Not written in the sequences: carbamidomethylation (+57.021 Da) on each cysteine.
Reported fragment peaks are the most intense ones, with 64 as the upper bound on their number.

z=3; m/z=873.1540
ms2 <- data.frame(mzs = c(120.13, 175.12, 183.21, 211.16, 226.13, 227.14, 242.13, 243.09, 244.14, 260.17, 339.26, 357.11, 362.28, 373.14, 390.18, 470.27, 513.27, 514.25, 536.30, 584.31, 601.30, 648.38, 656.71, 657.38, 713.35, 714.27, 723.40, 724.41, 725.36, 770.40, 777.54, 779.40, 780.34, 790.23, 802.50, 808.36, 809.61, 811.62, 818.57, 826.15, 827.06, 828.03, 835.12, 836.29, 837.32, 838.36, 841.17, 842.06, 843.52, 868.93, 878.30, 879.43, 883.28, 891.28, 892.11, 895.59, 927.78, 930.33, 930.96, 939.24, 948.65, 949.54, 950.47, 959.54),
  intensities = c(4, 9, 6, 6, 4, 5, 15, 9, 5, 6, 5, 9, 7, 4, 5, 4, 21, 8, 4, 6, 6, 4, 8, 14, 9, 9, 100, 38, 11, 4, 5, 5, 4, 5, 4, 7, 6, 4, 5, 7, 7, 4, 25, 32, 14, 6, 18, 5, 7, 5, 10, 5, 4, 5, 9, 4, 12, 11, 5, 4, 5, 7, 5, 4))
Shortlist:
1) LQEGRPEFGGLQLQDLLPLPLQR (0.98)
Mass error: +0.5 ppm
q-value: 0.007
Measured neutral mass: 2616.440 Da
Order not shown by the fragments: L1-Q2, E3-R5, P6-G9, G10-Q12, P18-L19, P20-Q22
Peak identities:
| m/z | ion |
|---|---|
| 723.40 | y_6 |
| 724.41 | y_6 13C |
| 836.29 | y_7 |
| 835.12 | b_15++ |
| 513.27 | y_4 |
| 242.13 | b_2 |
| 837.32 | y_7 13C |
| 175.12 | y_1 |
| 713.35 | b_13++ |
| 656.71 | b_12++ |
| 514.25 | y_4 13C |
| 949.54 | y_8 |
| 584.31 | b_5 |
| 777.54 | b_14++ |
| 120.13 | imm F |
| 802.50 | y_14++ |

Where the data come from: Cleavage enzyme: trypsin. Which fragmentation method? HCD. Fragment m/z values are accurate only to about 0.5.